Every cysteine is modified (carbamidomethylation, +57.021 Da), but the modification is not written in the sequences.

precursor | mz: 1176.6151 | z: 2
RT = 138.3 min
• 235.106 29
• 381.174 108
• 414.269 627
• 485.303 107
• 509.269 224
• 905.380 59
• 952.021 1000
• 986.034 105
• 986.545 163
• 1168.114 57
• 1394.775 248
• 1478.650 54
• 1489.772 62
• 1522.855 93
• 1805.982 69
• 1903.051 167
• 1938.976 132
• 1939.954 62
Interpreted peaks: {"y4+": 414.269, "y5+": 485.303, "y13+": 1394.775, "y14+": 1522.855, "y17+": 1805.982, "y18+": 1903.051, "y18++": 952.021, "b2+": 235.106, "b18+": 1938.976, "prec-NH3++": 1168.114, "int PPAD": 381.174, "int PPADK": 509.269}
Candidate: YASQPPADKPVCIALQQAPLGK (prob. 90%)
Precursor error: -6.4 ppm
Bond coverage: 7 of 21
From protein: Uncharacterized protein (PP_1795, Q88LY1)
Species: Pseudomonas putida

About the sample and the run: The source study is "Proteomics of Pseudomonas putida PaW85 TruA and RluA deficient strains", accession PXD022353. Sample species: Pseudomonas putida KT2440. Sample conditions: strain: PaW85 (KT2440 isogenic); material: whole cells; genotype: wild type; medium: M9 glucose + casamino acids; time: mid-log phase. The proteins had been digested by trypsin. Run on LTQ Orbitrap XL.